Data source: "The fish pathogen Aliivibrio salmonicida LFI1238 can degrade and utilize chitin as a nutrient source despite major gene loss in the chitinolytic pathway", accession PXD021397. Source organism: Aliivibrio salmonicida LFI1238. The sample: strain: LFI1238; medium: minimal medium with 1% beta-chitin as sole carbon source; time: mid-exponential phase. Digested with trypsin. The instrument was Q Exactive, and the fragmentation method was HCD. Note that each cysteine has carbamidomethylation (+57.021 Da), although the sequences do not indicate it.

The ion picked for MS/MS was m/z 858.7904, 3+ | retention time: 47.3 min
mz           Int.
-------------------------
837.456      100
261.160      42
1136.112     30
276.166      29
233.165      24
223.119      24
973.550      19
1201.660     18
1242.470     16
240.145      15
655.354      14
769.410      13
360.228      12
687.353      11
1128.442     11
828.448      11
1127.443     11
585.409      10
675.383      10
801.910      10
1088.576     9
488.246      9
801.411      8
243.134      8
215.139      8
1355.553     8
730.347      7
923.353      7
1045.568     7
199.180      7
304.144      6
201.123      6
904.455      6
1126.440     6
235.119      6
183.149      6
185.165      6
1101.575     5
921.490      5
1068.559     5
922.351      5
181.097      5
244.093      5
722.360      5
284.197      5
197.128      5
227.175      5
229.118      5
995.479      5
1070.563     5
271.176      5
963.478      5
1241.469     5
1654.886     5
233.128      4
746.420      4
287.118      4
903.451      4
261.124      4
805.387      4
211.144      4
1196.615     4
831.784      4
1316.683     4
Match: M[Oxidation]RPYLSRPLQDLDQMELALLR
How sure: 0.90
Mods: oxidation on M1
Chemical formula: C112H188N32O33S2
Explained intensity: 40%
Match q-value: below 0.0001
Order taken from the database: M1-R2, P3-R7, P8-Q10, Q14-E16, L17-R21
Fragment matches: 240.145 [b2-CH4SO]; 271.176 [y2-NH3]; 287.118 [b2-NH3]; 304.144 [b2]; 585.409 [y5]; 687.353 [b11 2+]; 801.411 [b13 2+]; 801.910 [b13 2+ M+1]; 837.456 [p-CH4SO 3+]; 903.451 [b7-NH3]; 973.550 [y8]; 995.479 [b16 2+]; 1070.563 [y9-H2O]; 1088.576 [y9]; 1136.112 [y19 2+]; 1201.660 [y10]; 1316.683 [y11]; 1654.886 [y14]